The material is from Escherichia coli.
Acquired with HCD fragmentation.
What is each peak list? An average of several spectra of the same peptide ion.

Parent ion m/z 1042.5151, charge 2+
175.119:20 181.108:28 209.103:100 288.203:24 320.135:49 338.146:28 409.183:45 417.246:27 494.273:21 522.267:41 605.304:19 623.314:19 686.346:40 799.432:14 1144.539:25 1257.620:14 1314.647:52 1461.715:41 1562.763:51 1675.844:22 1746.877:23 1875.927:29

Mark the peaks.
| m/z | ion |
|---|---|
| 175.119 | y1 |
| 288.203 | y2 |
| 417.246 | y3 |
| 686.346 | y6 |
| 799.432 | y7 |
| 1144.539 | y10 |
| 1257.620 | y11 |
| 1314.647 | y12 |
| 1461.715 | y13 |
| 1562.763 | y14 |
| 1675.844 | y15 |
| 1746.877 | y16 |
| 1875.927 | y17 |
| 209.103 | b2 |
| 338.146 | b3 |
| 409.183 | b4 |
| 522.267 | b5 |
| 623.314 | b6 |
| 320.135 | b3-H2O |
| 605.304 | b6-H2O |
| 181.108 | a2 |
| 494.273 | a5 |

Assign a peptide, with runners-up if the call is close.
HAEALTFGLNC(+57.02)ALGPDELR
Assignment confidence: 99%

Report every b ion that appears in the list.
b2, b3, b4, b5 and b6.

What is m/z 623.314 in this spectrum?
Ion b6 is the peak at m/z 623.314: the first 6 residues (HAEALT), charge 1+.